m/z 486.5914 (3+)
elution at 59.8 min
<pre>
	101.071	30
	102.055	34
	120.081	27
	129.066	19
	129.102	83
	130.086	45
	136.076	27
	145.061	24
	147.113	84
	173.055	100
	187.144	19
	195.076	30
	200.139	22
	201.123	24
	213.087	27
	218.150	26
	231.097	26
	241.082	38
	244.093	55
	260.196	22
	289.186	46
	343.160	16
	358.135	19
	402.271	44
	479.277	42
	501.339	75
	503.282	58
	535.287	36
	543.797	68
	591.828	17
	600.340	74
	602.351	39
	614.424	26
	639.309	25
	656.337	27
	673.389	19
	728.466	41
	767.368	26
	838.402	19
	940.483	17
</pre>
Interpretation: EELERQAVDQIK
Estimated confidence: 0.99
Modified residues: none | Elemental formula: C61H104N18O23 | Monoisotopic mass: 1456.7522 Da | Mass error: +0.1 ppm | Share of listed intensity explained: 57% | Source protein: Ezrin (EZR, P15311) | Location: 401-412 | Organism: Homo sapiens
Assigned peaks:
<pre>
	101.071	30 immonium Q
	102.055	34 a1
	120.081	27 none
	129.066	19 none
	129.102	83 y1-18
	130.086	45 y1-17
	136.076	27 none
	145.061	24 none
	147.113	84 y1
	173.055	100 none
	187.144	19 none
	195.076	30 none
	200.139	22 none
	201.123	24 none
	213.087	27 none
	218.150	26 none
	231.097	26 a2
	241.082	38 b2-18
	244.093	55 int(DQ)
	260.196	22 y2
	289.186	46 none
	343.160	16 int(VDQ)
	358.135	19 none
	402.271	44 none
	479.277	42 y8^2
	501.339	75 none
	503.282	58 y4
	535.287	36 y9-17^2
	543.797	68 y9^2
	591.828	17 y10-17^2
	600.340	74 y10^2
	602.351	39 y5
	614.424	26 none
	639.309	25 b5-18
	656.337	27 none
	673.389	19 y6
	728.466	41 none
	767.368	26 b6-18
	838.402	19 b7-18
	940.483	17 none
</pre>

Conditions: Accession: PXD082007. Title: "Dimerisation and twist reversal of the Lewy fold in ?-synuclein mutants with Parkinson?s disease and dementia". Source species: Homo sapiens. Sample conditions: material: brain; extract: sarkosyl-insoluble fraction; method: label-free LC-MS/MS, Q Exactive Plus. Digestion enzyme: trypsin. Method used for fragmentation: HCD.